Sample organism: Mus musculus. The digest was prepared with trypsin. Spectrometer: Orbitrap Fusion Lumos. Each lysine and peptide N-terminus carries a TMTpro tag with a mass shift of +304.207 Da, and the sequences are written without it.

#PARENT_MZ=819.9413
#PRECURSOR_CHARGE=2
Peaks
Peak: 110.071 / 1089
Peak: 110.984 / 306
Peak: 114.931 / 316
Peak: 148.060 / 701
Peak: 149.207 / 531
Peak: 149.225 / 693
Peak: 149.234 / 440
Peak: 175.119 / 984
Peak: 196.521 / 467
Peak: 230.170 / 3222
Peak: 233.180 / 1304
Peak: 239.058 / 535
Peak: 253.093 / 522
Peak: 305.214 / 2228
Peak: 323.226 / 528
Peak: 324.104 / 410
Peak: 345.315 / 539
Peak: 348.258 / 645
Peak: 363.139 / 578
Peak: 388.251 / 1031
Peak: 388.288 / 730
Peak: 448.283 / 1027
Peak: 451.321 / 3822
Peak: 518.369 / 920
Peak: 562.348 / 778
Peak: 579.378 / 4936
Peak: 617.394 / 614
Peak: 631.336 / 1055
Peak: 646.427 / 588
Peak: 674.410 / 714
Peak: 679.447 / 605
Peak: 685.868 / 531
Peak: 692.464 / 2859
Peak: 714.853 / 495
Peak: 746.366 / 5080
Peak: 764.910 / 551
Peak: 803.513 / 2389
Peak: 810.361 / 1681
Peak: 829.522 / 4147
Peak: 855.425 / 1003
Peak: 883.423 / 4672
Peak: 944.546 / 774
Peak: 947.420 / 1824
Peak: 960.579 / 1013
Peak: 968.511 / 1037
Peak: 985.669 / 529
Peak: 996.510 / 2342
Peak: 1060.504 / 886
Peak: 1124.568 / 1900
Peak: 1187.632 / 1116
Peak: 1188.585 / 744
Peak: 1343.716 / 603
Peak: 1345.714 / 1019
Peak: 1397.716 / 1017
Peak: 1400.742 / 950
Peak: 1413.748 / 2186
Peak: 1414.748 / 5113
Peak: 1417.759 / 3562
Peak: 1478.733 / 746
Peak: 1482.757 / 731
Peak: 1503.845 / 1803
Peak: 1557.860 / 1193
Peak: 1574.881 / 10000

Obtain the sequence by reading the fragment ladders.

The precursor is at m/z 819.9413, its charge is 2+, and its neutral mass is 1637.868 Da.

y series, C-terminal residue first, counted from water plus a proton (19.018):
y1 451.321: +432.303 = K(+304.21)
y2 579.378: +128.057 = Q
y3 692.464: +113.086 = L/I
y4 829.522: +137.058 = H
y5 944.546: +115.024 = D
y7 1187.632: +243.086 = a gap (could be D + Q, or E + N, or G + W, in either order)
From the final y ion to the full peptide (MH+): 451.24 = M(+15.99) with the terminal +304.21

b series, N-terminal end first, starting from the mass of a proton (1.007):
b? 810.361: +809.354 = a stretch of undetermined residues
b? 947.420: +137.059 = H
b? 1060.504: +113.084 = L/I
Step from the last b ion to MH+ less water: 560.36 = a gap (could be K(+304.21) + Q, in either order)

Reading, N- to C-terminus: M(ox){243.086}DHLQK (unresolved stretches are given as masses). Any L could be I.

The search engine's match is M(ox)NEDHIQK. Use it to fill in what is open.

243.086 Da is NE, whose residues add up to 243.086.
Its calculated mass is 1637.869 Da, and the precursor gives 1637.868.

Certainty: 99%
Peak assignments: Imm-H = 110.071 | cleaved tag = 305.214 | y1 = 451.321 | y2-17 = 562.348 | y2 = 579.378 | b3-64 = 631.336 | y3 = 692.464 | b4-64 = 746.366 | b4 = 810.361 | y4 = 829.522 | b5-64 = 883.423 | y5 = 944.546 | b5 = 947.420 | b6-64 = 996.510 | b6 = 1060.504 | b7-64 = 1124.568 | y7 = 1187.632